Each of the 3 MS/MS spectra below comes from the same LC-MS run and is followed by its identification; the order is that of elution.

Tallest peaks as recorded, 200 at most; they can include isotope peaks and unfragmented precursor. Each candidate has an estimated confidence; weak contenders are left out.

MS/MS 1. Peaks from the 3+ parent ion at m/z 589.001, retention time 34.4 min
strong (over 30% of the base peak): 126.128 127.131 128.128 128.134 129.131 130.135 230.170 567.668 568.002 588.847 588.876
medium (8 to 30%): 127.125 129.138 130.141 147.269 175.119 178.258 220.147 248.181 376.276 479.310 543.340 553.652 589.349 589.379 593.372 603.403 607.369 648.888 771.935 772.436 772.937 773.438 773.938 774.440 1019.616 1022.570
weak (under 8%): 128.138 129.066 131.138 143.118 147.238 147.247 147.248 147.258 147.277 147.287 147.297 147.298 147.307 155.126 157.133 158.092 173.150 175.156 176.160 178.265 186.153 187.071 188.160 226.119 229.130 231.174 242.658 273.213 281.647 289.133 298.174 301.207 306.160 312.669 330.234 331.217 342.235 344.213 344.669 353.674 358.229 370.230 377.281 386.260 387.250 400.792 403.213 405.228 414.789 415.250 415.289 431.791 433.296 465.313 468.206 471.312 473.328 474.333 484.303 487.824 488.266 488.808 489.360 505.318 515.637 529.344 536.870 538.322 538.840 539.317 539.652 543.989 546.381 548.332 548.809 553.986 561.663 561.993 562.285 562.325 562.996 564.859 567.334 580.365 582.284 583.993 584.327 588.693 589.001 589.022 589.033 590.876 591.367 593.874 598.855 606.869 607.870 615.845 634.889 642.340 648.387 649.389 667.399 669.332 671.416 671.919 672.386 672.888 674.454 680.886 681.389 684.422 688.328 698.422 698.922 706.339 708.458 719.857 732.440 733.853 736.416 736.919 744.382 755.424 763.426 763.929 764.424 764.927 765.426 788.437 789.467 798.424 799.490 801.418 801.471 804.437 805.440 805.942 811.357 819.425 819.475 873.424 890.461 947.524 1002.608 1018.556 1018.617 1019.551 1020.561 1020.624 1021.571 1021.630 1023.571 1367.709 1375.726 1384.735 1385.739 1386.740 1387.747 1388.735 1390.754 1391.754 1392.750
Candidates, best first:
1. (+229.16)-QLK(+229.16)EQQM(+15.99)VMR	90%
Bond coverage: 9 of 9
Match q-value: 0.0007
Peak identities: 175.119 y1, 306.160 y2, 405.228 y3, 358.229 b1, 471.312 b2, 414.789 b3^2, 479.310 b4^2, 543.340 b5^2, 607.369 b6^2, 680.886 b7^2, 158.092 y1-NH3, 289.133 y2-NH3, 488.266 y4-CH4SO, 744.382 y6-CH4SO, 873.424 y7-CH4SO, 598.855 b6-NH3^2, 330.234 a1, 567.668 precursor-CH4SO^3, 589.001 precursor^3, 230.170 cleaved tag, 126.128 reporter, 127.125 reporter, 127.131 reporter, 128.128 reporter, 128.134 reporter, 128.138 reporter, 129.131 reporter, 129.138 reporter, 130.135 reporter, 130.141 reporter, 131.138 reporter, 231.174 cleaved tag M+1, 415.289 b3^2 M+1, 568.002 precursor-CH4SO^3 M+1, 607.870 b6^2 M+1, 681.389 b7^2 M+1

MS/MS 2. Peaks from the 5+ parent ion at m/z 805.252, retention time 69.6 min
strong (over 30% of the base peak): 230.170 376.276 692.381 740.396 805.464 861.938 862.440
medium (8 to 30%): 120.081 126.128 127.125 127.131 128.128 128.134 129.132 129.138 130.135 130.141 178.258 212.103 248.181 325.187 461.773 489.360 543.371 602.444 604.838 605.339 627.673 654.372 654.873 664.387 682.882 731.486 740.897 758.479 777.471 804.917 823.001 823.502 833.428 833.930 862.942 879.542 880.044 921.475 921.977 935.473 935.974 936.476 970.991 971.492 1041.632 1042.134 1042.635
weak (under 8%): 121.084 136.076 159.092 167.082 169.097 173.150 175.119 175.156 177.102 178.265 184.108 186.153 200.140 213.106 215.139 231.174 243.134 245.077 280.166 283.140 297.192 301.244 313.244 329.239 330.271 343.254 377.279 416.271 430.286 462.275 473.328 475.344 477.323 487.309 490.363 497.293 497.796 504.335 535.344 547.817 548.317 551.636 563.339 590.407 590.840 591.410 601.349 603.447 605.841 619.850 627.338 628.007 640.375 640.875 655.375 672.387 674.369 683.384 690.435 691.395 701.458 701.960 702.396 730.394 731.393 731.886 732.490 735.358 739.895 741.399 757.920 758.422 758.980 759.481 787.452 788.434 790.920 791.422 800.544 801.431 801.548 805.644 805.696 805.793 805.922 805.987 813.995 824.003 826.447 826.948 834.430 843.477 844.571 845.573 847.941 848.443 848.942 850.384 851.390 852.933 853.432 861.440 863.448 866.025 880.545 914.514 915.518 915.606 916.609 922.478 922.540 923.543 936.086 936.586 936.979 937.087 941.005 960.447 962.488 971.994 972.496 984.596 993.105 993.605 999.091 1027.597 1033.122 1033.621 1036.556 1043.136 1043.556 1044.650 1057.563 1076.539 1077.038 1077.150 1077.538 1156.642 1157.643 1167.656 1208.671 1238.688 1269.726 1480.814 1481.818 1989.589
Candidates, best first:
1. (+229.16)-YGK(+229.16)DATNVGDEGGFAPNILENK(+229.16)EALELLK(+229.16)	99%
Bond coverage: 24 of 28
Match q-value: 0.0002
Peak identities: 376.276 y1, 489.360 y2, 602.444 y3, 731.486 y4, 844.571 y5, 915.606 y6, 1044.650 y7, 701.458 y8^2, 758.479 y9^2, 823.001 y10^2, 879.542 y11^2, 936.086 y12^2, 993.105 y13^2, 1041.632 y14^2, 1077.150 y15^2, 922.540 b4, 461.773 b4^2, 497.293 b5^2, 547.817 b6^2, 1208.671 b7, 604.838 b7^2, 654.372 b8^2, 682.882 b9^2, 740.396 b10^2, 833.428 b12^2, 861.938 b13^2, 935.473 b14^2, 970.991 b15^2, 1076.539 b17^2, 813.995 y10-H2O^2, 984.596 y13-NH3^2, 1033.122 y14-NH3^2, 674.369 b9-NH3^2, 731.393 b10-H2O^2, 731.886 b10-NH3^2, 852.933 b13-H2O^2, 169.097 int(AP), 184.108 int(PN-CO), 212.103 int(PN), 215.139 int(LE-CO), 243.134 int(LE), 245.077 int(DE), 283.140 int(APN), 325.187 int(PNI), 487.309 int(K(+229.16)E), 601.349 int(ENK(+229.16)), 672.387 int(NK(+229.16)EA), 730.394 int(ENK(+229.16)E), 120.081 immonium F, 136.076 immonium Y, 230.170 cleaved tag, 126.128 reporter, 127.125 reporter, 127.131 reporter, 128.128 reporter, 128.134 reporter, 129.132 reporter, 129.138 reporter, 130.135 reporter, 130.141 reporter, 121.084 immonium F M+1, 213.106 int(PN) M+1, 231.174 cleaved tag M+1, 377.279 y1 M+1, 462.275 b4^2 M+1, 490.363 y2 M+1, 497.796 b5^2 M+1, 548.317 b6^2 M+1, 603.447 y3 M+1, 605.339 b7^2 M+1, 605.841 b7^2 M+2, 654.873 b8^2 M+1, 655.375 b8^2 M+2, 683.384 b9^2 M+1, 701.960 y8^2 M+1, 732.490 y4 M+1, 740.897 b10^2 M+1, 741.399 b10^2 M+2, 758.980 y9^2 M+1, 759.481 y9^2 M+2, 823.502 y10^2 M+1, 824.003 y10^2 M+2, 833.930 b12^2 M+1, 834.430 b12^2 M+2, 845.573 y5 M+1, 853.432 b13-H2O^2 M+1, 862.440 b13^2 M+1, 862.942 b13^2 M+2, 863.448 b13^2 M+3, 880.044 y11^2 M+1, 880.545 y11^2 M+2, 916.609 y6 M+1, 923.543 b4 M+1, 935.974 b14^2 M+1, 936.476 b14^2 M+2, 936.586 y12^2 M+1, 936.979 b14^2 M+3, 937.087 y12^2 M+2, 971.492 b15^2 M+1, 971.994 b15^2 M+2, 972.496 b15^2 M+3, 993.605 y13^2 M+1, 1033.621 y14-NH3^2 M+1, 1042.134 y14^2 M+1, 1042.635 y14^2 M+2, 1043.136 y14^2 M+3, 1077.038 b17^2 M+1, 1077.538 b17^2 M+2

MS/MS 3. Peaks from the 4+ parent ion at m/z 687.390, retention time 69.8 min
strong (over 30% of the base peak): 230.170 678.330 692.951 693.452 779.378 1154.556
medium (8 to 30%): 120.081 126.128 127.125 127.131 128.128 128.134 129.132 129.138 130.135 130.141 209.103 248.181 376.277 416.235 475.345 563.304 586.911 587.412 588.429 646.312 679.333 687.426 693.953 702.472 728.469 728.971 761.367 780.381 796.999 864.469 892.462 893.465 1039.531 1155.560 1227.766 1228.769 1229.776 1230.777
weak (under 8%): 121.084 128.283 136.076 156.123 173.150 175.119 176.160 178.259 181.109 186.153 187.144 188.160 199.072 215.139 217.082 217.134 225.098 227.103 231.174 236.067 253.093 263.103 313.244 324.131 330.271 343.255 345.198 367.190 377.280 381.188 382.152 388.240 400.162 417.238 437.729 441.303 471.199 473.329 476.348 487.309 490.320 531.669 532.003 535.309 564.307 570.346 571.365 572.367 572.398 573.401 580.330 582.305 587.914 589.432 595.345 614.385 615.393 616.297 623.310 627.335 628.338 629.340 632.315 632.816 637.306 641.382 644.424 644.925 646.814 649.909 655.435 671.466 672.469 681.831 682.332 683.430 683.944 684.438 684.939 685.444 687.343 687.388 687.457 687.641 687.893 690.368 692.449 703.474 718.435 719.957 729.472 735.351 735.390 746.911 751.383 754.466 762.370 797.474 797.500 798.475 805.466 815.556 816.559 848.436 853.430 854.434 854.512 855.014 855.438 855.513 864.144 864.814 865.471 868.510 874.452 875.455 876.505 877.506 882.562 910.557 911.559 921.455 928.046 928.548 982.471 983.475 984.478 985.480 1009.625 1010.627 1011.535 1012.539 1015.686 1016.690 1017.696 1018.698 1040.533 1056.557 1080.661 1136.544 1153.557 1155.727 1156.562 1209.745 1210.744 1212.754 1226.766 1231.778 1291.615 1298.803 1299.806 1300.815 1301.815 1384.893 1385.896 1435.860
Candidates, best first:
1. (+229.16)-DAFDTLFDHAPDK(+229.16)LNLVK(+229.16)	99%
Bond coverage: 17 of 17
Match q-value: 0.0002
Peak identities: 376.277 y1, 475.345 y2, 588.429 y3, 702.472 y4, 815.556 y5, 586.911 y6^2, 644.424 y7^2, 1384.893 y8, 692.951 y8^2, 728.469 y9^2, 796.999 y10^2, 531.669 y10^3, 854.512 y11^2, 928.046 y12^2, 345.198 b1, 416.235 b2, 563.304 b3, 678.330 b4, 779.378 b5, 892.462 b6, 1039.531 b7, 1154.556 b8, 1291.615 b9, 646.312 b9^2, 681.831 b10^2, 683.944 y8-H2O^2, 684.438 y8-NH3^2, 719.957 y9-NH3^2, 761.367 b5-H2O, 874.452 b6-H2O, 1136.544 b8-H2O, 637.306 b9-H2O^2, 388.240 a2, 535.309 a3, 751.383 a5, 864.469 a6, 1011.535 a7, 687.388 precursor^4, 181.109 int(HA-CO), 187.144 int(TL-CO), 199.072 int(DT-H2O), 209.103 int(HA), 215.139 int(TL), 217.082 int(DT), 225.098 int(DH-CO), 253.093 int(DH), 263.103 int(FD), 324.131 int(DHA), 400.162 int(FDH), 471.199 int(FDHA), 570.346 int(PDK(+229.16)), 641.382 int(APDK(+229.16)), 683.430 int(PDK(+229.16)L), 797.474 int(PDK(+229.16)LN), 910.557 int(PDK(+229.16)LNL), 120.081 immonium F, 230.170 cleaved tag, 126.128 reporter, 127.125 reporter, 127.131 reporter, 128.128 reporter, 128.134 reporter, 129.132 reporter, 129.138 reporter, 130.135 reporter, 130.141 reporter, 121.084 immonium F M+1, 231.174 cleaved tag M+1, 377.280 y1 M+1, 417.238 b2 M+1, 476.348 y2 M+1, 532.003 y10^3 M+1, 564.307 b3 M+1, 587.412 y6^2 M+1, 587.914 y6^2 M+2, 589.432 y3 M+1, 644.925 y7^2 M+1, 646.814 b9^2 M+1, 679.333 b4 M+1, 682.332 b10^2 M+1, 684.939 y8-NH3^2 M+1, 685.444 y8-NH3^2 M+2, 687.641 precursor^4 M+1, 687.893 precursor^4 M+2, 693.452 y8^2 M+1, 693.953 y8^2 M+2, 703.474 y4 M+1, 728.971 y9^2 M+1, 729.472 y9^2 M+2, 762.370 b5-H2O M+1, 780.381 b5 M+1, 797.500 y10^2 M+1, 798.475 int(PDK(+229.16)LN) M+1, 816.559 y5 M+1, 855.014 y11^2 M+1, 855.513 y11^2 M+2, 865.471 a6 M+1, 875.455 b6-H2O M+1, 893.465 b6 M+1, 911.559 int(PDK(+229.16)LNL) M+1, 928.548 y12^2 M+1, 1012.539 a7 M+1, 1040.533 b7 M+1, 1155.560 b8 M+1, 1156.562 b8 M+2, 1385.896 y8 M+1

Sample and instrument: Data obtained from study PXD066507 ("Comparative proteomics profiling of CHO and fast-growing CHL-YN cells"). Sample organism: Cricetulus griseus. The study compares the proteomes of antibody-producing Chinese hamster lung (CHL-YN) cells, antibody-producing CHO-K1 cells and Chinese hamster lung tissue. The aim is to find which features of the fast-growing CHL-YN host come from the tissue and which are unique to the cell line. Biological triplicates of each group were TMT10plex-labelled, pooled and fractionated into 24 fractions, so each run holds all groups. The sample: tmt channels: CHO-K1-IgG cells, CHL-YN-IgG cells, lung tissue (triplicates); fraction: 12. Digestion enzyme: trypsin. MS/MS on Orbitrap Fusion Lumos, fragmentation by HCD.